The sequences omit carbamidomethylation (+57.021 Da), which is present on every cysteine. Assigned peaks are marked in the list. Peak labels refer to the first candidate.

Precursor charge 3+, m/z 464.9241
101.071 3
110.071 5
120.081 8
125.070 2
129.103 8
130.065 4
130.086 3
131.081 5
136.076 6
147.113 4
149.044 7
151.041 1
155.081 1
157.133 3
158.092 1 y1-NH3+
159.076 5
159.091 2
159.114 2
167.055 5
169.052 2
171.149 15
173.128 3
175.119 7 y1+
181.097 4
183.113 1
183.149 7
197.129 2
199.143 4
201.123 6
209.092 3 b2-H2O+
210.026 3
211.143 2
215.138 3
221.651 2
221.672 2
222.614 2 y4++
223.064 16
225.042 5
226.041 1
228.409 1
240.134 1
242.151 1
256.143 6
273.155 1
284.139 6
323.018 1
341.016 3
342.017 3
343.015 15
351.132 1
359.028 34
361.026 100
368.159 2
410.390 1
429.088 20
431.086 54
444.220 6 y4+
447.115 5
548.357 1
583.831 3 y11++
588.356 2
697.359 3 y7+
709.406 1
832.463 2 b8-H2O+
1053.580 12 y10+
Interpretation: EPISLRPGVPGDR
Est. probability: 90%
PTMs: none
Chemical formula: C60H101N19O19
Precursor mass error: -1.2 ppm
Explained intensity: 9%
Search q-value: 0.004
Observed mass: 1391.750 Da

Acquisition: Protease for the digest: trypsin. Instrument: Orbitrap Fusion. Peaks come from MaxQuant's processed lists, in which most multiply charged fragments are given as 1+.